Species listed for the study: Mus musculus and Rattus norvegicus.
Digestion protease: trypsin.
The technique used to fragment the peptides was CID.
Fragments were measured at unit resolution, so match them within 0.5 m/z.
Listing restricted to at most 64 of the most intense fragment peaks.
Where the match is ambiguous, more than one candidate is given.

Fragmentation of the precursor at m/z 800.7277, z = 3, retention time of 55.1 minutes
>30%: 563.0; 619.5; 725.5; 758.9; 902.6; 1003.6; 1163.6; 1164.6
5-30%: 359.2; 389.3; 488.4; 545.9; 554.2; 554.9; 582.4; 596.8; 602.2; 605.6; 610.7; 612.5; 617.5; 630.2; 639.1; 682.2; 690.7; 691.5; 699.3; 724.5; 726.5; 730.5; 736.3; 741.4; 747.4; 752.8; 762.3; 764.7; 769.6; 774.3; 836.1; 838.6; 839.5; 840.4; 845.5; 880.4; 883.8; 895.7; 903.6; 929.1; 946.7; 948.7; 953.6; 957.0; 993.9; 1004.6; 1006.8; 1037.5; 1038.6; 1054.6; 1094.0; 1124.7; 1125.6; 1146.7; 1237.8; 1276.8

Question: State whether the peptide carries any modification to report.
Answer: Yes. Modification(s): carbamidomethylation on C12.

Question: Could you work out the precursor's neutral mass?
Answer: 2399.161 Da = 3 × (m/z − 1.00728).

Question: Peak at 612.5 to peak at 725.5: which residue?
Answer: Difference 113.0, in line with leucine or isoleucine (L/I) (residue mass 113.1).

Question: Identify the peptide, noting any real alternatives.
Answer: AHQQFINNGNIC(cam)TGDLEVIEK
Match confidence: 99%

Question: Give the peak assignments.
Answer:
| m/z | ion |
|---|---|
| 389.3 | y3+ |
| 488.4 | y4+ |
| 563.0 | b10++ |
| 582.4 | y10++ |
| 612.5 | b5+ |
| 617.5 | y5+ |
| 619.5 | b11++ |
| 639.1 | y11++ |
| 724.5 | y13++ |
| 725.5 | b6+ |
| 726.5 | b6+ iso1 |
| 730.5 | y6+ |
| 836.1 | b15++ |
| 838.6 | y15++ |
| 845.5 | y7+ |
| 902.6 | y8+ |
| 903.6 | y8+ iso1 |
| 953.6 | b8+ |
| 957.0 | b17++ |
| 1003.6 | y9+ |
| 1004.6 | y9+ iso1 |
| 1006.8 | b18++ |
| 1124.7 | b10+ |
| 1125.6 | b10+ iso1 |
| 1163.6 | y10+ |
| 1164.6 | y10+ iso1 |
| 1237.8 | b11+ |
| 1276.8 | y11+ |